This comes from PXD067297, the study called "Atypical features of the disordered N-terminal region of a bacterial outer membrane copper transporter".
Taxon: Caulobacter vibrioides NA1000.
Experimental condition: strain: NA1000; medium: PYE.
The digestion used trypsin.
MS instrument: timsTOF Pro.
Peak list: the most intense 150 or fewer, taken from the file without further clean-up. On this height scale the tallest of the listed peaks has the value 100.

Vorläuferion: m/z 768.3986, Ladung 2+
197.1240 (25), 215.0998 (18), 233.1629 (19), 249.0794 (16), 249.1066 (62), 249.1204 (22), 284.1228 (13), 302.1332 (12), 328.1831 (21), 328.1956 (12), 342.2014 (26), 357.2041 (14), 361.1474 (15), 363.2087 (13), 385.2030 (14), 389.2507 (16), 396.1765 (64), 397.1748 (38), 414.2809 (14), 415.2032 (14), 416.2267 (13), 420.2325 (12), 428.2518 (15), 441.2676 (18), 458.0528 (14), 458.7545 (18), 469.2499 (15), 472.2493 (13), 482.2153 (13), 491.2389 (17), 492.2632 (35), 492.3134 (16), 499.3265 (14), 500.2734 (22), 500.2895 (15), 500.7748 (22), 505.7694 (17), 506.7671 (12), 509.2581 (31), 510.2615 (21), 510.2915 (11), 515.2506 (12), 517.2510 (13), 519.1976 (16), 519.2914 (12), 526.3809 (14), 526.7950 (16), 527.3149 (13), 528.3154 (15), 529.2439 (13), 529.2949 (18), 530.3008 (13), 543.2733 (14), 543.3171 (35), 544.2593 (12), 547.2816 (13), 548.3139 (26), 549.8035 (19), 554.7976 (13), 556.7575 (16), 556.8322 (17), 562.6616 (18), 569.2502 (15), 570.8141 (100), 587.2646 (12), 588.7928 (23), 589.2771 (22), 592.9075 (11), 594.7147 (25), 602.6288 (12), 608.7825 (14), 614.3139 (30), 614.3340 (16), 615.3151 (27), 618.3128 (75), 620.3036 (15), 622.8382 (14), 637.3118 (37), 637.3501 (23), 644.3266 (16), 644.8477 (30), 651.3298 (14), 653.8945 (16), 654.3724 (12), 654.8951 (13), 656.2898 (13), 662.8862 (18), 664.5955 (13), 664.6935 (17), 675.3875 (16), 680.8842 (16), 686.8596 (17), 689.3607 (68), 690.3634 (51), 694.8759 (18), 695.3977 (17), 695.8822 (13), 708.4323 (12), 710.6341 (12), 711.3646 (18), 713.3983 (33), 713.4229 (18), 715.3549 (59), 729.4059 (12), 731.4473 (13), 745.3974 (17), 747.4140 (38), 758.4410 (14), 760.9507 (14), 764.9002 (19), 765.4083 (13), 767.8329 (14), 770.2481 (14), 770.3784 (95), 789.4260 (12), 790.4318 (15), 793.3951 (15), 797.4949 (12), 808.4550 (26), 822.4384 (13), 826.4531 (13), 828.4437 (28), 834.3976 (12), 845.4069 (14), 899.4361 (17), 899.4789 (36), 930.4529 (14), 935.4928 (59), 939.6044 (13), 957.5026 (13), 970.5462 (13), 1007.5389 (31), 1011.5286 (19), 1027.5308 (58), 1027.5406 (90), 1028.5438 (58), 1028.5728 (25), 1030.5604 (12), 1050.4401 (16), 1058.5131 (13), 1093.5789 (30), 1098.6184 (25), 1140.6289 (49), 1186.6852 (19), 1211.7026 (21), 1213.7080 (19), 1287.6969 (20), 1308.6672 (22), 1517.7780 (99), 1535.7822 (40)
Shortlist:
1. AKLDDATLAQLFTE (0.99)
Modifications: none; Formula: C68H110N16O24; Calculated mass: 1534.7879 Da; Bond coverage: 10 of 13; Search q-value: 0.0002; Neutral mass: 1534.783 Da; Peptide ends: one end was not made by the enzyme; Order not shown by the fragments: A1-D4
Ion assignments:
b(11)++ 570.8141
b(10) 1027.5406
y(3) 396.1765
y(2) 249.1066
b(7) 715.3549
b(10) 13C 1028.5438
b(11) 1140.6289
parent 1535.7822
y(5) 637.3118
b(9) 899.4789
y(4) 509.2581
b(6) 614.3139
b(8) 828.4437
y(4) 13C 510.2615
b(12) 1287.6969
b(13)++ 694.8759
b(10)-NH3++ 505.7694
y(4)-H2O 491.2389
b(4) 428.2518
b(5) 543.2733